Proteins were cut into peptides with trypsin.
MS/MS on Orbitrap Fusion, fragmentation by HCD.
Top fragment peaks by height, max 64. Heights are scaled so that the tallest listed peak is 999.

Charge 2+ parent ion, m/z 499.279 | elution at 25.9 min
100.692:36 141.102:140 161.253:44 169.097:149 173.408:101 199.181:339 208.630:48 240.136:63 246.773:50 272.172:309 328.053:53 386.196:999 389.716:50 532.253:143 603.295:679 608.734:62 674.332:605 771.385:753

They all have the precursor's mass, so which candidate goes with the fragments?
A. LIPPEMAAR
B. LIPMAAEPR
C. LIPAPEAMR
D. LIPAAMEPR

Select D (LIPAAMEPR).

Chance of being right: 99%
Identified fragments:
386.196: y7++
771.385: y7+
603.295: y5+
674.332: y6+
199.181: a2+
272.172: y2+
169.097: internal-PA
532.253: y4+
141.102: internal-PA-CO
240.136: internal-PAA